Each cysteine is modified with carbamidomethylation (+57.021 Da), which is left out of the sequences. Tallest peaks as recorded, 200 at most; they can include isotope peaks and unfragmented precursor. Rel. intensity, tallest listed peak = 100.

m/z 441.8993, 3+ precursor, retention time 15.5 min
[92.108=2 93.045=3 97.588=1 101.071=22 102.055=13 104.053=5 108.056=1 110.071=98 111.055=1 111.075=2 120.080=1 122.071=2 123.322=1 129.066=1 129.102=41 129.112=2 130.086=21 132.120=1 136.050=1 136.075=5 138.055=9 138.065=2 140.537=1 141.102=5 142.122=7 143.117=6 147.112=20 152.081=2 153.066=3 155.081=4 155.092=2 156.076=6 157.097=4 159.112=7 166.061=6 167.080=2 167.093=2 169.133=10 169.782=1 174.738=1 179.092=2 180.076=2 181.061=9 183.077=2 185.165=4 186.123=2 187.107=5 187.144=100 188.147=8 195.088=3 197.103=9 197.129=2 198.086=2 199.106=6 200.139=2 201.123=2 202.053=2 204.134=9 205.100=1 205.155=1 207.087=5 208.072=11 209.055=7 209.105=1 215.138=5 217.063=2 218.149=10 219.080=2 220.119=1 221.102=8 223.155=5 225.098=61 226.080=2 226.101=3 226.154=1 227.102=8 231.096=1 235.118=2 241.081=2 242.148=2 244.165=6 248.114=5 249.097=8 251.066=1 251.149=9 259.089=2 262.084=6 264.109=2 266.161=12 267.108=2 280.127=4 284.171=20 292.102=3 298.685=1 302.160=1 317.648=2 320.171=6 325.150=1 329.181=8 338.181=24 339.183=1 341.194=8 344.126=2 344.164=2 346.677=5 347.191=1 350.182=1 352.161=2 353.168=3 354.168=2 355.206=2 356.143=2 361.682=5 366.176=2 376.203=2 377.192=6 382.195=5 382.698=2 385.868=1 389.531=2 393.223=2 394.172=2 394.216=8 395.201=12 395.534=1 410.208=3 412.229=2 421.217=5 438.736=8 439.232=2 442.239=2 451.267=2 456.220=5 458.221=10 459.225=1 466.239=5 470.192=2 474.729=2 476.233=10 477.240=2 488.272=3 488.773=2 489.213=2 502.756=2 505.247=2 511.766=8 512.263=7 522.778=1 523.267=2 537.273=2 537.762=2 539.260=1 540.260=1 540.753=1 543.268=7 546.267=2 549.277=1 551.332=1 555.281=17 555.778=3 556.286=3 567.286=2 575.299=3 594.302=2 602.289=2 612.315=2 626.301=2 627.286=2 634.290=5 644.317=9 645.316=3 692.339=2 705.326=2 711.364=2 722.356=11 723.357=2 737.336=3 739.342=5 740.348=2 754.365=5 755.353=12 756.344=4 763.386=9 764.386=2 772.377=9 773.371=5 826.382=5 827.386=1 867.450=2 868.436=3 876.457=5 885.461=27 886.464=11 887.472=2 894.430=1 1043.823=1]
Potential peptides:
1) TLSHLQTMQHK (prob. 99%)
Modifications: none
Calculated mass: 1322.6765 Da
Matched intensity: 58%
Backbone bonds with an ion: 9 of 10
Observed mass: 1322.676 Da
Order not fixed by the main ion series: T1-L2
Ion assignments: 101.071 = Imm-Q, 104.053 = Imm-M, 110.071 = Imm-H, 111.075 = Imm-H+i, 129.102 = y1-18, 130.086 = y1-17, 147.112 = y1, 187.144 = a2, 188.147 = a2+i, 197.103 = internal-SH-28, 197.129 = b2-18, 201.123 = internal-LS, 207.087 = internal-SH-18, 215.138 = b2, 220.119 = b4^2, 223.155 = internal-HL-28, 225.098 = internal-SH, 226.101 = internal-SH+i, 242.148 = internal-LQ, 251.149 = internal-HL, 266.161 = y2-18, 284.171 = y2, 320.171 = internal-LSH-18, 338.181 = internal-LSH, 339.183 = internal-LSH+i, 394.216 = y3-18, 395.201 = y3-17, 412.229 = y3, 421.217 = b4-18, 439.232 = b4, 451.267 = internal-LSHL, 466.239 = internal-SHLQ, 489.213 = internal-QTMQ, 502.756 = y8-18^2, 511.766 = y8^2, 512.263 = y8^2+i, 543.268 = y4, 555.281 = y9^2, 555.778 = y9^2+i, 626.301 = y5-18, 627.286 = y5-17, 644.317 = y5, 645.316 = y5+i, 754.365 = y6-18, 755.353 = y6-17, 772.377 = y6, 867.450 = y7-18, 868.436 = y7-17, 885.461 = y7, 886.464 = y7+i, 887.472 = y7+2i

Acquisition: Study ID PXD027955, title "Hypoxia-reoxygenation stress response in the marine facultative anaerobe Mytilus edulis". The material is from Mytilus edulis. Sample conditions: material: digestive gland mitochondria; extract: phosphoprotein enrichment; treatment: hypoxia-reoxygenation (10 min anoxia, 15 min reoxygenation). Protein cleavage by trypsin. Analysis was carried out on Q Exactive.